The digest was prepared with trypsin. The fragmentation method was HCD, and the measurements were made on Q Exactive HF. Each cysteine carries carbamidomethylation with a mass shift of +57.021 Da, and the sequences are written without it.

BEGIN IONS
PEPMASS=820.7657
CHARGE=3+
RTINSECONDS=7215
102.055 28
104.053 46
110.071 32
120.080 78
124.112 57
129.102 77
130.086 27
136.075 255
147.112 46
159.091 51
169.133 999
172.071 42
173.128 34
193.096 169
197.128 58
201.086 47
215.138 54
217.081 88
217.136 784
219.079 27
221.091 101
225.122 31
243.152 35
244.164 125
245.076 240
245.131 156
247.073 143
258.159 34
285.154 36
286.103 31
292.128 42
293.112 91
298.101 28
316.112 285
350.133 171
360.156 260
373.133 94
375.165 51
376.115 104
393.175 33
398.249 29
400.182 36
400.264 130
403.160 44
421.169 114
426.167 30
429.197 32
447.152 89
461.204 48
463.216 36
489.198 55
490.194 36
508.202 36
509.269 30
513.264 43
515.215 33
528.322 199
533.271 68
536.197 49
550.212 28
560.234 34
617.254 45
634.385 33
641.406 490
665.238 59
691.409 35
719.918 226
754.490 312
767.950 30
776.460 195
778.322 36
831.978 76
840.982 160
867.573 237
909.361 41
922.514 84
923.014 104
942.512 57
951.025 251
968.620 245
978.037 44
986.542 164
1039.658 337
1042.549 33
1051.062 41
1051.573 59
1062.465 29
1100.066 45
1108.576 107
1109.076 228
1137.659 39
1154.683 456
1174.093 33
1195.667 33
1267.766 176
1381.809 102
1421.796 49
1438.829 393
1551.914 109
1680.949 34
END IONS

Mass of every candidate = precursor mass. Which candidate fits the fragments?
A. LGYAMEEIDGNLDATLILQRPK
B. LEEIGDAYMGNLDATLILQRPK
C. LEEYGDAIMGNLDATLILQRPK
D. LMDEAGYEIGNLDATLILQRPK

LMDEAGYEIGNLDATLILQRPK, labeled D.

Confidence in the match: 99%
Annotation:
  102.055 E immonium
  104.053 M immonium
  129.102 y1-H2O
  130.086 y1-NH3
  136.075 Y immonium
  147.112 y1
  172.071 int(GN)
  193.096 int(GY-CO)
  197.128 int(TL-H2O)
  201.086 int(EA)
  215.138 int(TL)
  217.081 int(DE-CO)
  217.136 a2
  219.079 int(MD-CO)
  221.091 int(GY)
  244.164 y2
  245.076 int(DE)
  245.131 b2
  247.073 int(MD)
  285.154 int(IGN)
  292.128 int(AGY)
  293.112 int(YE)
  298.101 int(DEA-H2O)
  316.112 int(DEA)
  350.133 int(GYE)
  360.156 b3
  373.133 int(DEAG)
  376.115 int(MDE)
  398.249 int(LQR)
  400.182 int(GNLD)
  400.264 y3
  421.169 int(EAGY)
  447.152 int(MDEA)
  461.204 a4
  463.216 int(GYEI)
  489.198 b4
  528.322 y4
  560.234 b5
  617.254 b6
  634.385 y11 2+
  641.406 y5
  691.409 y12 2+
  719.918 y13 2+
  754.490 y6
  767.950 y14-NH3 2+
  776.460 y14 2+
  831.978 y15-H2O 2+
  840.982 y15 2+
  867.573 y7
  909.361 b8
  922.514 y16 2+
  923.014 y16 2+ isotope
  942.512 y17-NH3 2+
  951.025 y17 2+
  968.620 y8
  978.037 y18-NH3 2+
  986.542 y18 2+
  1039.658 y9
  1042.549 y19-NH3 2+
  1051.062 y19 2+
  1108.576 y20 2+
  1109.076 y20 2+ isotope
  1137.659 y10-NH3
  1154.683 y10
  1174.093 y21 2+
  1267.766 y11
  1381.809 y12
  1421.796 y13-NH3
  1438.829 y13
  1551.914 y14
  1680.949 y15